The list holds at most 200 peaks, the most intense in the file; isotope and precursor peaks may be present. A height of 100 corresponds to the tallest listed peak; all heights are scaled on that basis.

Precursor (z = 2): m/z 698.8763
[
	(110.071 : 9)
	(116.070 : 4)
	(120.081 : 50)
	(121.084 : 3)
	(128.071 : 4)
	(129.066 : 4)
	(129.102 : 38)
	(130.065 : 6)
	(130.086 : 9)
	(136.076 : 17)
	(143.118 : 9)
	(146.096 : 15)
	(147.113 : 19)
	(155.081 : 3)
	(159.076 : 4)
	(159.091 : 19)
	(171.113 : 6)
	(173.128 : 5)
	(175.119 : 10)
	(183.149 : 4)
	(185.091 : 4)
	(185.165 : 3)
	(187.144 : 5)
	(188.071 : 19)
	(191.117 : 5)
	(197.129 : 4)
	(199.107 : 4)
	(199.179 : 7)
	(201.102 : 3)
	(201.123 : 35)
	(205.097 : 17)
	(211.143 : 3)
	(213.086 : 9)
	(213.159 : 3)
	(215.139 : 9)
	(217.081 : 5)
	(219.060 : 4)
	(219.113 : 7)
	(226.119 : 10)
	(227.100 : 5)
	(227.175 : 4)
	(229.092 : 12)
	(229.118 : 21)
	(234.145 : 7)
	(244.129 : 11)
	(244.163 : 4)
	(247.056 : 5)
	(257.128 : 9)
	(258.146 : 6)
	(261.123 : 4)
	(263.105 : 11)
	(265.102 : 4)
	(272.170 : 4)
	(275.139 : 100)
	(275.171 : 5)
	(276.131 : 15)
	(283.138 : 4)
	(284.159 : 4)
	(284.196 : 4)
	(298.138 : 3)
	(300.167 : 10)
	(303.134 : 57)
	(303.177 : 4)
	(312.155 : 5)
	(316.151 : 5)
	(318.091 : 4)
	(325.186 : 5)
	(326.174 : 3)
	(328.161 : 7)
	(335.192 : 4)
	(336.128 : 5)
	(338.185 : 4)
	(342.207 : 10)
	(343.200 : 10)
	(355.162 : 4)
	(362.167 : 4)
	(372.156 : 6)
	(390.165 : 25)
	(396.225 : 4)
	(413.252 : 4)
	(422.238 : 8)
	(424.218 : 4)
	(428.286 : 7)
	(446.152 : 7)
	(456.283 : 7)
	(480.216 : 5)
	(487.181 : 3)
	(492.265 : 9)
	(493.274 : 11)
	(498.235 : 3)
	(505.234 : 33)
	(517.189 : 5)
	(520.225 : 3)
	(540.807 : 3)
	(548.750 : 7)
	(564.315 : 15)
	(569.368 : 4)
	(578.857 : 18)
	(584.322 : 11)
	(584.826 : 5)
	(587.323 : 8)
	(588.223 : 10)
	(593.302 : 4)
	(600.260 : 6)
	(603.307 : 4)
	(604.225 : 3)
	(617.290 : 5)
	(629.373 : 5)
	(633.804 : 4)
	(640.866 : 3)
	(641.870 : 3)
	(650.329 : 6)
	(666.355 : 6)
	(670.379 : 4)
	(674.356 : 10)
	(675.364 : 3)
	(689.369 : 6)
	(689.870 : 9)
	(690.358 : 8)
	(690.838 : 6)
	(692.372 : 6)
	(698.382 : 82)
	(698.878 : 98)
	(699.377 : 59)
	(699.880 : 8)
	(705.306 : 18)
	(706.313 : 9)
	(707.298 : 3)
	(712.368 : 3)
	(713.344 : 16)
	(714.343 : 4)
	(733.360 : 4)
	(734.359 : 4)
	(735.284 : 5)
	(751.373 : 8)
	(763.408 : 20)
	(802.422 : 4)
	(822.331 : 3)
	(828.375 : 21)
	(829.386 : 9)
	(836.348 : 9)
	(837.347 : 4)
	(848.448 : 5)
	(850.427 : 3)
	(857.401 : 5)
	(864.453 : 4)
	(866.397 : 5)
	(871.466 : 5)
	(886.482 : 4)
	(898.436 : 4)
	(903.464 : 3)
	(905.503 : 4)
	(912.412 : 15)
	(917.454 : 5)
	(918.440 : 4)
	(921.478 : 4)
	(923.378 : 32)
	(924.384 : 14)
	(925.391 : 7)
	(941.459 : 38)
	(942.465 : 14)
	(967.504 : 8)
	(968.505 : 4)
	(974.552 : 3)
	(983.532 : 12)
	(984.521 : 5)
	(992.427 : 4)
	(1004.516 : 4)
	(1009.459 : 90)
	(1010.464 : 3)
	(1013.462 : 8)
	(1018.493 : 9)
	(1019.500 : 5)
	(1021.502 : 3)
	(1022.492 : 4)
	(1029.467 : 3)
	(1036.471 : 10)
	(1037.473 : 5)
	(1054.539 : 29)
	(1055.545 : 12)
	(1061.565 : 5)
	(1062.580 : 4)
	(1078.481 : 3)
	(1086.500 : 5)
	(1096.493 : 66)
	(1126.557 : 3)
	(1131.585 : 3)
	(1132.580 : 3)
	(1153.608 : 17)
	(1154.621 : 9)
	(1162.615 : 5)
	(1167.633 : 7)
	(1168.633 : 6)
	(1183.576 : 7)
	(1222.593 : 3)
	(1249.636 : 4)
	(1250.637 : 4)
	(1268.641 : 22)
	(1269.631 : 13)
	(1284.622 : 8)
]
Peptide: KDVIIDLLC(mmts)YR (99%)
Chemical formula: C62H105N15O17S2
Calculated mass: 1395.7254 Da
Error: +9.0 ppm
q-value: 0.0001
Annotated peaks:
175.119  y1+
338.185  y2+
487.181  y3+
600.260  y4+
713.344  y5+
828.375  y6+
941.459  y7+
1054.539  y8+
1153.608  y9+
1268.641  y10+
244.129  b2+
343.200  b3+
456.283  b4+
569.368  b5+
226.119  b2-H2O+
227.100  b2-NH3+
325.186  b3-H2O+
326.174  b3-NH3+
603.307  b10-NH3++
428.286  a4+
689.870  precursor-H2O++
690.358  precursor-NH3++
136.076  imm(Y)
714.343  y5+ isotope
942.465  y7+ isotope
1055.545  y8+ isotope
1154.621  y9+ isotope

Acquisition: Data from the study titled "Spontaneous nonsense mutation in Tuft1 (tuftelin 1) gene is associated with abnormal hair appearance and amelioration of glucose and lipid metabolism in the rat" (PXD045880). The sample under study is from Rattus norvegicus. Experimental condition: strain: BXH6 recombinant inbred; material: liver; genotype: Tuft1 nonsense mutant. Proteins were digested with trypsin. Instrument: Orbitrap Exploris 480 (fragmentation by HCD).